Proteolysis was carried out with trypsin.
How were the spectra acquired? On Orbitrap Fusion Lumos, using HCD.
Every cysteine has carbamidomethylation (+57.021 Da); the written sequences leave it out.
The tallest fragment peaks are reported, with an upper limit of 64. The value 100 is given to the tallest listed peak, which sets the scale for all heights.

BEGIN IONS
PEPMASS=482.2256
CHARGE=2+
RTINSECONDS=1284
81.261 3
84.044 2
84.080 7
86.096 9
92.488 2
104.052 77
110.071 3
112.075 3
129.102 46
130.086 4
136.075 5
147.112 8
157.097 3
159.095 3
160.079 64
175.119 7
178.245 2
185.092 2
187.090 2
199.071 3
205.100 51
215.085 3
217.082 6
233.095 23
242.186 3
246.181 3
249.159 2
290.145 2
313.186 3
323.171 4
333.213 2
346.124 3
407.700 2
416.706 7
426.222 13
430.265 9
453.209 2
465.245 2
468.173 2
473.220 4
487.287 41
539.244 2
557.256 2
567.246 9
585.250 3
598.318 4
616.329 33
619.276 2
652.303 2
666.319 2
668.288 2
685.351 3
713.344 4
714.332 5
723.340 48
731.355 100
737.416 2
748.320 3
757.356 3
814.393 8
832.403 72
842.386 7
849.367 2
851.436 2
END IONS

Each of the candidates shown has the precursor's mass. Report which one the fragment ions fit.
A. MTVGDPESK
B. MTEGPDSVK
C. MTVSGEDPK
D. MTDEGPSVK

Option: D; peptide: MTDEGPSVK.

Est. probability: 99%
Assignments: {"147.112": "y1", "246.181": "y2", "333.213": "y3", "430.265": "y4", "487.287": "y5", "616.329": "y6", "731.355": "y7", "832.403": "y8", "416.706": "y8(2+)", "233.095": "b2", "129.102": "y1-H2O", "130.086": "y1-NH3", "598.318": "y6-H2O", "713.344": "y7-H2O", "714.332": "y7-NH3", "814.393": "y8-H2O", "407.700": "y8-H2O(2+)", "215.085": "b2-H2O", "205.100": "a2", "473.220": "prec-H2O(2+)", "157.097": "internal-PS-CO", "185.092": "internal-PS", "199.071": "internal-TD-H2O", "217.082": "internal-TD", "346.124": "internal-TDE", "84.044": "immonium E-H2O", "84.080": "immonium K-NH3", "104.052": "immonium M"}